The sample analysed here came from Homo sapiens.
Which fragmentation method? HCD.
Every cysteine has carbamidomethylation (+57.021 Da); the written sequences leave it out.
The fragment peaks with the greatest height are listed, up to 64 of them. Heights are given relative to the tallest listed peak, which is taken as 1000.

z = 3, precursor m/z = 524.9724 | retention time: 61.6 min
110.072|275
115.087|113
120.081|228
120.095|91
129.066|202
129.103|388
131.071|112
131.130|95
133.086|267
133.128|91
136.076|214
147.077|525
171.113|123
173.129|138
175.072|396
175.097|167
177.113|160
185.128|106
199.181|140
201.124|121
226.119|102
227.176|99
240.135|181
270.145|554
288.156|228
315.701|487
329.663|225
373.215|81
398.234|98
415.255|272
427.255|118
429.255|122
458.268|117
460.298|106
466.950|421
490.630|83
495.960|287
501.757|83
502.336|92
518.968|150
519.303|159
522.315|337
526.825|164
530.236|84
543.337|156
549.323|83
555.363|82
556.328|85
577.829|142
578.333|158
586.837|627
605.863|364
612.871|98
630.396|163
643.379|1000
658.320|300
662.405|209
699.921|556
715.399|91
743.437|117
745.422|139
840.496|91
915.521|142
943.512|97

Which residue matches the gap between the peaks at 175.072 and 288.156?
The observed gap, 113.084, agrees with the residue mass of leucine or isoleucine (L/I), 113.084.

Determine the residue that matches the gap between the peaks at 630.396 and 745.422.
The gap amounts to 115.026; the matching residue is aspartate (D) at residue mass 115.027.

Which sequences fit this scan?
SSLLEKGLDGAKKAVG
Match confidence: 99%

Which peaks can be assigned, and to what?
502.336 → y5
630.396 → y7
315.701 → y7++
745.422 → y8
373.215 → y8++
915.521 → y10
458.268 → y10++
522.315 → y11++
586.837 → y12++
643.379 → y13++
429.255 → y13+++
699.921 → y14++
466.950 → y14+++
743.437 → y15++
495.960 → y15+++
175.072 → b2
288.156 → b3
715.399 → b7
943.512 → b9
840.496 → y9-H2O
577.829 → y12-H2O++
270.145 → b3-H2O
147.077 → a2
518.968 → parent-H2O+++
129.066 → GA internal
171.113 → GL internal
173.129 → SL-CO internal
199.181 → LL-CO internal
201.124 → SL internal
227.176 → LL internal
519.303 → parent-H2O+++ isotope
578.333 → y12-H2O++ isotope